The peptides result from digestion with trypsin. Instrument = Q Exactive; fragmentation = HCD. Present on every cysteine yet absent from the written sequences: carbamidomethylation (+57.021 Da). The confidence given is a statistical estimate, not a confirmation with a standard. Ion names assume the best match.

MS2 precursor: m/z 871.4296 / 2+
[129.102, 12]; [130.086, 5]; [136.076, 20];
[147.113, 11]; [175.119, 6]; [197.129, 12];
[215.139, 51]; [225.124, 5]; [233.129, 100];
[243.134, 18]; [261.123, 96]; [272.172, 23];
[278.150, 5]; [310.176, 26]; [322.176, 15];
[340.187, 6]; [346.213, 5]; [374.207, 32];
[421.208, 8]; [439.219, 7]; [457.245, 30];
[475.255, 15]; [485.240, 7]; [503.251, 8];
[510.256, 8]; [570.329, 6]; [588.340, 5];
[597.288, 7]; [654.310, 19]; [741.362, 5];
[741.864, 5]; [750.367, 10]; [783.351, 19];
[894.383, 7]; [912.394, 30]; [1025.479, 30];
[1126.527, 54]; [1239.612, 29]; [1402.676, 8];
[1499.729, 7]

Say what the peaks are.
y1+ +K = 147.113 | y2+ +Y = 310.176 | y3+ +E = 439.219 | y4+ +A = 510.256 | y5+ +S = 597.288 | y6+ +G = 654.310 | y7+ +E = 783.351 | y8+ +E = 912.394 | y9+ +L = 1025.479 | y10+ +T = 1126.527 | y11+ +L = 1239.612 | y12+ +Y = 1402.676 | y13+ +P = 1499.729 | y13++ = 750.367 | b2+ +EL = 243.134 | b3+ +P = 340.187 | b4+ +Y = 503.251 | y1-H2O+ = 129.102 | y1-NH3+ = 130.086 | y3-H2O+ = 421.208 | y8-H2O+ = 894.383 | y13-H2O++ = 741.362 | b2-H2O+ = 225.124 | b3-H2O+ = 322.176 | b4-H2O+ = 485.240 | a2+ = 215.139 | a4+ = 475.255 | int PY-CO = 233.129 | int PY = 261.123 | int LPY = 374.207 | int PYLTL = 588.340 | Imm-Y = 136.076 | y13-H2O++ 13C = 741.864

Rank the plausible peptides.
ELPYLTLEEGSAEYK
Assignment confidence: 99%